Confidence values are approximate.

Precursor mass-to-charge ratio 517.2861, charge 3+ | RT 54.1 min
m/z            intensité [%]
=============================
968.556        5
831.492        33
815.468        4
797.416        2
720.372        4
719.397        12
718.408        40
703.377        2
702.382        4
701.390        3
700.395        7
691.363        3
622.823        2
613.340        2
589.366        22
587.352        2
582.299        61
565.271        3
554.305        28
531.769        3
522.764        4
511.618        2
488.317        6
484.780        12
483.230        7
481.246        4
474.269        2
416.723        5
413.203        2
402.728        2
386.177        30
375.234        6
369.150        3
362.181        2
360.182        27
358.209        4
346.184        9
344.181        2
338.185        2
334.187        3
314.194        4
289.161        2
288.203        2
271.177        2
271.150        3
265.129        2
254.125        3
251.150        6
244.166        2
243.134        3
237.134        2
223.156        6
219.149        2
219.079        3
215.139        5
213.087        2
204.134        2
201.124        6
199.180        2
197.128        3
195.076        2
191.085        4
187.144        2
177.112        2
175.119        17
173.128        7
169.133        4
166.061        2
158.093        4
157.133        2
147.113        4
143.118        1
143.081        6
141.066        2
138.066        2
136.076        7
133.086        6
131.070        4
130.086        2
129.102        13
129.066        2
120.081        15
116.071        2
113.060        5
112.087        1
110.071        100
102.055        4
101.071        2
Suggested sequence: NRDPVHLETLSIR [firm, 99%]
Precursor mass error: -0.5 ppm; Explained intensity: 76%; Cleavages seen: 11 of 12; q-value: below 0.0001; Organism: Drosophila melanogaster
Fragment matches: 102.055 -> immonium E, 110.071 -> immonium H, 112.087 -> immonium R-NH3, 158.093 -> y1-NH3, 169.133 -> internal-PV-CO, 173.128 -> internal-LS-CO, 175.119 -> y1, 187.144 -> internal-TL-CO, 197.128 -> internal-PV, 201.124 -> internal-LS, 213.087 -> internal-DP, 215.139 -> internal-TL, 223.156 -> internal-HL-CO, 237.134 -> internal-VH, 243.134 -> internal-LE, 251.150 -> internal-HL, 254.125 -> b2-NH3, 271.150 -> b2, 271.177 -> y2-NH3, 288.203 -> y2, 334.187 -> internal-PVH, 344.181 -> internal-LET, 358.209 -> y3-NH3, 360.182 -> b6++, 369.150 -> b3-NH3, 375.234 -> y3, 386.177 -> b3, 416.723 -> b7++, 481.246 -> b8++, 483.230 -> b4, 484.780 -> y8++, 488.317 -> y4, 522.764 -> b9-H2O++, 531.769 -> b9++, 554.305 -> a5, 565.271 -> b5-NH3, 582.299 -> b5, 589.366 -> y5, 622.823 -> b11-H2O++, 700.395 -> y6-H2O, 718.408 -> y6, 831.492 -> y7, 968.556 -> y8

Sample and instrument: Species: Drosophila melanogaster. Digestion of the proteins employed trypsin. Spectra were recorded on Q Exactive using HCD fragmentation.